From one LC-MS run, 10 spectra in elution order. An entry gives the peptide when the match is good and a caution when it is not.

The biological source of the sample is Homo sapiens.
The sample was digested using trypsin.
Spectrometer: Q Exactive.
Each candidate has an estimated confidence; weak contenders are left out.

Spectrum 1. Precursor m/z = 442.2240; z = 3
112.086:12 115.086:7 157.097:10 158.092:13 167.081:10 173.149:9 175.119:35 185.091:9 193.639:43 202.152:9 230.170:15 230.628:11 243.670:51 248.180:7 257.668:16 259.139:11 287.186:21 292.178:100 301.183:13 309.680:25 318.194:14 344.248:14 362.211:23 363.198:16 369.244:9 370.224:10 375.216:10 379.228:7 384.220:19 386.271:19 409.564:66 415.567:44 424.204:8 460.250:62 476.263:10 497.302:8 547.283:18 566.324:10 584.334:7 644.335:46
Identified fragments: 175.119: y1 | 363.198: y3 | 460.250: y4 | 230.628: y4^2+ | 547.283: y5 | 644.335: y6 | 386.271: b1 | 193.639: b1^2+ | 257.668: b2^2+ | 158.092: y1-17 | 259.139: y2-17 | 497.302: b2-17 | 292.178: b3-98^2+ | 384.220: b5-98^2+ | 424.204: b5-18^2+ | 476.263: b7-98^2+ | 409.564: parent-98^3+ | 157.097: int PS-28 | 167.081: int PS-18 | 185.091: int PS | 112.086: Imm-R-17 | 230.170: whole tag
Top candidate: (+229.16)-RQS(+79.97)PSPSTR, 99%
Calculated mass: 1323.6499 Da
Error: +0.2 ppm

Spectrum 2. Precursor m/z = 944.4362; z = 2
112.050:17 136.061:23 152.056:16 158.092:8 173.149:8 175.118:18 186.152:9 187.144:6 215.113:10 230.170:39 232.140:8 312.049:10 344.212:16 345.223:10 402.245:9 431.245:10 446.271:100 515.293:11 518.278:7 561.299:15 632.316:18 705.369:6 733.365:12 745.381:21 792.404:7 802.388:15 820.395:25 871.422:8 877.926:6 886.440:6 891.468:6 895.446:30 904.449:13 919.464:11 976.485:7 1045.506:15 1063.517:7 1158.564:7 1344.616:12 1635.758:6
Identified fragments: 175.118: y1 | 232.140: y2 | 345.223: y3 | 446.271: y4 | 561.299: y5 | 344.212: b1 | 431.245: b2 | 518.278: b3 | 632.316: b4 | 733.365: b5 | 820.395: b6 | 919.464: b7 | 976.485: b8 | 1063.517: b9 | 158.092: y1-17 | 215.113: y2-17 | 871.422: y9-98 | 1158.564: y12-98 | 802.388: b6-18 | 1045.506: b9-18 | 1344.616: b12-98 | 705.369: a5 | 792.404: a6 | 891.468: a7 | 895.446: parent-98^2+ | 230.170: whole tag
Top candidate: (+229.16)-NSSNTSVGSPS(+79.97)N(+0.98)TIGR, 90%
Calculated mass: 1886.8574 Da
Error: +0.2 ppm

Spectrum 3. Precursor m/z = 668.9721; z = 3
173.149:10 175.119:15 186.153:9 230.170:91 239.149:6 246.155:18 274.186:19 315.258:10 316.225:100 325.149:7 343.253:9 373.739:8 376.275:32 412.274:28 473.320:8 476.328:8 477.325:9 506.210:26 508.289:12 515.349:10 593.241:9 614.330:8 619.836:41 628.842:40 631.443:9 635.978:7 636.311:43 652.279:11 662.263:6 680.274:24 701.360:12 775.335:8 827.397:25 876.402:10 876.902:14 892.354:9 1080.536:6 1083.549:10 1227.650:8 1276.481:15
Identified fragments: 376.275: y1 | 631.443: y3 | 316.225: y3^2+ | 373.739: y4^2+ | 515.349: y2-17 | 508.289: y7-98^2+ | 1227.650: y9-98 | 614.330: y9-98^2+ | 701.360: y11-98^2+ | 635.978: parent-98^3+ | 230.170: whole tag | 636.311: parent-98^3+ M+1
Top candidate: (+229.16)-C(+57.02)DSSPDS(+79.97)AEDVRK(+229.16) via the M+1 peak, 35%

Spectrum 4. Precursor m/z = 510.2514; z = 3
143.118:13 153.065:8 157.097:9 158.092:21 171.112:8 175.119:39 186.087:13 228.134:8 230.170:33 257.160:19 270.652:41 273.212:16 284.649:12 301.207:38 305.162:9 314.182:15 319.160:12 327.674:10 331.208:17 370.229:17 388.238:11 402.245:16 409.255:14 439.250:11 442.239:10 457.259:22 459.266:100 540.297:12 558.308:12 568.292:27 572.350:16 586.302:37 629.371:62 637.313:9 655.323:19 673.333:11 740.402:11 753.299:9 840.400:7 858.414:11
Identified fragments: 175.119: y1 | 331.208: y3 | 402.245: y4 | 459.266: y5 | 572.350: y6 | 629.371: y7 | 301.207: b1 | 388.238: b2 | 158.092: y1-17 | 257.160: y2-17 | 314.182: y3-17 | 442.239: y5-17 | 740.402: y8-17 | 370.229: b2-18 | 457.259: b3-98 | 586.302: b4-98 | 673.333: b5-98 | 753.299: b5-18 | 858.414: b7-98 | 273.212: a1 | 143.118: int GL-28 | 157.097: int GV | 171.112: int GL | 186.087: int QG | 228.134: int GLG | 230.170: whole tag
Top candidate: (+229.16)-ASS(+79.97)ESQGLGAGVR via the M+1 peak, 95%
Calculated mass: 1526.7293 Da

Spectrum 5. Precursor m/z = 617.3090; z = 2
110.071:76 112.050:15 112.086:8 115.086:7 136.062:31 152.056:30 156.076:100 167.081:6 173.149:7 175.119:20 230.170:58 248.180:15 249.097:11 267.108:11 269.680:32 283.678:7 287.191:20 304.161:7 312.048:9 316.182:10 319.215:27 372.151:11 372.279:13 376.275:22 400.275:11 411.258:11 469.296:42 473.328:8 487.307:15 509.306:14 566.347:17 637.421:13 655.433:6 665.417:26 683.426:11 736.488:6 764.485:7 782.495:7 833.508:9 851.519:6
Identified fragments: 156.076: y1 | 372.151: y3 | 287.191: b1 | 400.275: b2 | 267.108: y2-18 | 469.296: b3-98 | 566.347: b4-98 | 665.417: b5-98 | 764.485: b6-98 | 851.519: b7-98 | 372.279: a2 | 110.071: Imm-H | 230.170: whole tag
Top candidate: (+229.16)-GIS(+79.97)PVVSEH, 98%
Calculated mass: 1232.6005 Da
Error: +2.4 ppm

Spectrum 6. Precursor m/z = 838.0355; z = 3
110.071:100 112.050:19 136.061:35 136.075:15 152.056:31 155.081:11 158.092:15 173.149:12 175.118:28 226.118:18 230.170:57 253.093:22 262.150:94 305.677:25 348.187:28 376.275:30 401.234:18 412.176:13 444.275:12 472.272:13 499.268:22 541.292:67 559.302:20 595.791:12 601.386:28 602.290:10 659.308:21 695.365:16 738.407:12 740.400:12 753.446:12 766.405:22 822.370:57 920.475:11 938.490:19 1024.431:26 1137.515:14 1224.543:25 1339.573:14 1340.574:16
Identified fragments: 175.118: y1 | 262.150: y2 | 602.290: y5 | 659.308: y6 | 822.370: y7 | 1024.431: y9 | 1137.515: y10 | 1224.543: y11 | 1339.573: y12 | 401.234: b2 | 472.272: b3 | 158.092: y1-17 | 541.292: b4-98 | 695.365: b6-98 | 766.405: b7-98 | 938.490: b9-98 | 595.791: b11-98^2+ | 444.275: a3 | 155.081: int PG | 226.118: int PQ | 253.093: int HD | 110.071: Imm-H | 136.075: Imm-Y | 230.170: whole tag | 1340.574: y12 M+1
Top candidate: (+229.16)-GNAS(+79.97)PGAATHDSLSDYGPQDSR, 98%
Calculated mass: 2511.0866 Da
Error: -0.8 ppm

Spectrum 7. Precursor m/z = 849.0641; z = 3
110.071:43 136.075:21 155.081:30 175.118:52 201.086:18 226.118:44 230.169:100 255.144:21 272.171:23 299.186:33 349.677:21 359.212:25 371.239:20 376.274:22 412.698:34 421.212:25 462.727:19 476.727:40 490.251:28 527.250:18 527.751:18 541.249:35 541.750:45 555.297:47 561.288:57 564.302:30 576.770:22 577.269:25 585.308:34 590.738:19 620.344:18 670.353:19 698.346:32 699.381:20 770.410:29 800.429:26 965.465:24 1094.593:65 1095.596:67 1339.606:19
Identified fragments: 175.118: y1 | 272.171: y2 | 371.239: y3 | 699.381: y7 | 770.410: y8 | 1094.593: y12 | 359.212: b1 | 490.251: b2 | 561.288: b3 | 698.346: b4 | 349.677: b4^2+ | 255.144: y2-17 | 412.698: b6-98^2+ | 476.727: b7-98^2+ | 541.249: b8-98^2+ | 576.770: b9-98^2+ | 670.353: a4 | 155.081: int PG | 201.086: int EA | 226.118: int APG | 110.071: Imm-H | 230.169: whole tag | 541.750: b8-98^2+ M+1 | 577.269: b9-98^2+ M+1 | 1095.596: y12 M+1
Top candidate: (+229.16)-EMAHGS(+79.97)QEAEAPGAVAGAAEVPR via the M+1 peak, 99%
Calculated mass: 2543.1679 Da

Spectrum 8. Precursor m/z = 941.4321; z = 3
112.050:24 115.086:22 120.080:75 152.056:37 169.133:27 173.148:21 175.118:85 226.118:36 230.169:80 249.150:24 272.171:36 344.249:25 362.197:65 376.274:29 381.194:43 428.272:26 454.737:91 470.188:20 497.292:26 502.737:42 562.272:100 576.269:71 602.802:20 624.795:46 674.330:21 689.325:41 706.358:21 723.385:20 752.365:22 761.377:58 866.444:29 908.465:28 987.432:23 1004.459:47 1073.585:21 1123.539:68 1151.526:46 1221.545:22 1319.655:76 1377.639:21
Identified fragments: 175.118: y1 | 428.272: y3 | 761.377: b4 | 381.194: b4^2+ | 1004.459: b7 | 502.737: b7^2+ | 1151.526: b8 | 576.269: b8^2+ | 624.795: b9^2+ | 674.330: b10^2+ | 497.292: y4-98 | 249.150: y4-98^2+ | 723.385: y6-98 | 362.197: y6-98^2+ | 908.465: y8-98 | 454.737: y8-98^2+ | 1377.639: y12-98 | 689.325: y12-98^2+ | 987.432: b7-17 | 1123.539: a8 | 226.118: int PQ | 470.188: int PQEN(+0.98) | 120.080: Imm-F | 230.169: whole tag
Top candidate: (+229.16)-RMEDEGGFPVPQEN(+0.98)GQPES(+79.97)PRR, 90%
Calculated mass: 2821.2694 Da
Error: +1.8 ppm

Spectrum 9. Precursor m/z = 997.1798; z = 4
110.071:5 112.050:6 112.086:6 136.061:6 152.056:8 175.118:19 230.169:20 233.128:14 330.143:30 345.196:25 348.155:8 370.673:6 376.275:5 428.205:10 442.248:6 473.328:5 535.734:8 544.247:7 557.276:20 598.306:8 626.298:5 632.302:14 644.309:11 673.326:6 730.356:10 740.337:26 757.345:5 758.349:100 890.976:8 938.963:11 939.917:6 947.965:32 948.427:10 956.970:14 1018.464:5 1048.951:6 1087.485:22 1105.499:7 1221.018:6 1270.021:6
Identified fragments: 175.118: y1 | 345.196: b1 | 442.248: b2 | 557.276: b3 | 644.309: b4 | 758.349: b5 | 1018.464: b7 | 1105.499: b8 | 348.155: y5-18^2+ | 632.302: y11-98^2+ | 1048.951: y19-98^2+ | 1221.018: y22-98^2+ | 626.298: b4-18 | 740.337: b5-18 | 1087.485: b8-18 | 730.356: a5 | 110.071: Imm-H | 112.086: Imm-R-17 | 230.169: whole tag
Top candidate: (+229.16)-DPDSNPYSLLDNTESDQTADTDASESHHS(+79.97)TNRR via the M+1 peak, 25%; alternatively (+229.16)-DPDSNPYSLLDNTESDQTADTDASES(+79.97)HHSTNRR via the M+1 peak, 25%; alternatively (+229.16)-DPDSNPYSLLDNTESDQTADTDAS(+79.97)ESHHSTNRR via the M+1 peak, 20%; alternatively (+229.16)-DPDSNPYSLLDNTESDQTADTDASESHHST(+79.97)NRR via the M+1 peak, 15%
Positional isomers that this scan does not fully resolve.

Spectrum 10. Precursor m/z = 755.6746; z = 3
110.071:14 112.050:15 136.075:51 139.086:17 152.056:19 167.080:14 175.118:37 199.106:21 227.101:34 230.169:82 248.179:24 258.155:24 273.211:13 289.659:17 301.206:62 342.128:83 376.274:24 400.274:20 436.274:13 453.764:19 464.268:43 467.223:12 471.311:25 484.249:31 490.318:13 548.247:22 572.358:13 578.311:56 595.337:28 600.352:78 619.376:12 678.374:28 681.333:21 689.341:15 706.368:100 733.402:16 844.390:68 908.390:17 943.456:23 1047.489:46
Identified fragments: 175.118: y1 | 548.247: y4 | 301.206: b1 | 464.268: b2 | 578.311: b3 | 706.368: b4 | 1047.489: b7 | 258.155: y2-64 | 484.249: y4-64 | 908.390: y7-98 | 689.341: b4-17 | 273.211: a1 | 436.274: a2 | 678.374: a4 | 342.128: int PED | 136.075: Imm-Y | 230.169: whole tag
Top candidate: (+229.16)-AYNQPEDLVYS(+79.97)QPEM(+15.99)R, 85%
Calculated mass: 2264.0024 Da
Error: -0.2 ppm